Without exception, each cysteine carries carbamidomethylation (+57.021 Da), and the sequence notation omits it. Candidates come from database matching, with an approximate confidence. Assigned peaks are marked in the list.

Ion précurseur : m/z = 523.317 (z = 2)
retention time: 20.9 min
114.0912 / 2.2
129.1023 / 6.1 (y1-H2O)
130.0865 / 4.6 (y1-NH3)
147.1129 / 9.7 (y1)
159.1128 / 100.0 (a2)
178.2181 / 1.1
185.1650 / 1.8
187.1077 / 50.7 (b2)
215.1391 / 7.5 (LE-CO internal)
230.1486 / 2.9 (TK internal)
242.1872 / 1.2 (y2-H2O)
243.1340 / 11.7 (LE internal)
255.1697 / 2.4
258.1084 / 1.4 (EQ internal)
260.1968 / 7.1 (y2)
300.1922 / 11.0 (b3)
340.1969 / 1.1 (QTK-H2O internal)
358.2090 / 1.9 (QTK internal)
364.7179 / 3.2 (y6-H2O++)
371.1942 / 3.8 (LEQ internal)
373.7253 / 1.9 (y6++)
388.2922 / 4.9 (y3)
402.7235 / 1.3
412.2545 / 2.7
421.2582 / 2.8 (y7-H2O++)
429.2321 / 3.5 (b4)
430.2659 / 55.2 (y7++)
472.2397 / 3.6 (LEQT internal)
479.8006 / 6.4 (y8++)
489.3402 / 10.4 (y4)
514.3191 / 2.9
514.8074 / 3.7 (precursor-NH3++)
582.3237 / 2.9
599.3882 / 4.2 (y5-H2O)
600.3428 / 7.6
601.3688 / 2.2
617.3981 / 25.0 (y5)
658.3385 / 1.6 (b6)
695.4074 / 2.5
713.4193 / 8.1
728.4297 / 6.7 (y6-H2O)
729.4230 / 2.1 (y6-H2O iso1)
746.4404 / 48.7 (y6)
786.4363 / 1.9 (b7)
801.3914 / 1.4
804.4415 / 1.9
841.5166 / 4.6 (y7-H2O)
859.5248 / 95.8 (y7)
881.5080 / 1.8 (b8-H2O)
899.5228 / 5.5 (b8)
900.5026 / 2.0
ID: SVLEQTKLK
P(correct): 0.99
Modifications: none
Elemental formula: C46H84N12O15
Intensity explained: 92%
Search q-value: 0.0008

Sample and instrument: Sample details: run type: standard; material: synthetic tryptic peptide pool. Instrument: Orbitrap Fusion ETD; fragmentation: HCD. Source: synthetic peptides.